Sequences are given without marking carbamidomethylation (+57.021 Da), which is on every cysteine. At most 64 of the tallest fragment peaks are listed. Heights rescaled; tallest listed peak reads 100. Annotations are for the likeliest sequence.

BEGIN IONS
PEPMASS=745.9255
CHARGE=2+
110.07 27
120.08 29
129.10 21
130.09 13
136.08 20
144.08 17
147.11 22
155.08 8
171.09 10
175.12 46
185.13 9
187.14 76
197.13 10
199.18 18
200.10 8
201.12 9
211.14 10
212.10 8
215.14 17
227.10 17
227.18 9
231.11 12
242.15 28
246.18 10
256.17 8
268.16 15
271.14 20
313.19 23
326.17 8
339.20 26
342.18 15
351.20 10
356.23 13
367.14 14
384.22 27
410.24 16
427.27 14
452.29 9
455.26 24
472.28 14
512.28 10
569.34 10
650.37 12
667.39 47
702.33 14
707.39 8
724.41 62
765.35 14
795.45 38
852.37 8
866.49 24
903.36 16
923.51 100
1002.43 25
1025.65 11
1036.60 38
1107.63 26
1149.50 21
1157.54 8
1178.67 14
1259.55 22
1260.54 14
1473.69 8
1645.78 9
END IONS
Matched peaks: 175.12 y1 | 667.39 y6 | 724.41 y7 | 795.45 y8 | 866.49 y9 | 923.51 y10 | 1036.60 y11 | 1107.63 y12 | 1178.67 y13 | 242.15 b3 | 313.19 b4 | 384.22 b5 | 455.26 b6 | 650.37 y6-NH3 | 707.39 y7-NH3 | 356.23 a5 | 427.27 a6 | 155.08 internal GP | 185.13 internal AL | 200.10 internal GAA | 256.17 internal ALA | 268.16 internal PGL
Proposed peptide: GALAAALGAAGPPGLQR
Confidence: very strong
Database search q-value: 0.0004
Species: Spodoptera frugiperda
Residues the ladder does not order: G1-L3, P12-Q16

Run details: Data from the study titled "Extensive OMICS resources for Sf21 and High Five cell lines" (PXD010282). Species in the dataset: Spodoptera frugiperda and Trichoplusia ni. Sample conditions: strain: Sf21; material: cells; extract: tryptic peptides, high pH reversed-phase prefractionated; method: MaxQuant Andromeda peak list, HCD FTMS. Proteolysis was carried out with trypsin. Multiply charged fragments may be listed at their singly charged m/z, since the data were charge-deconvoluted.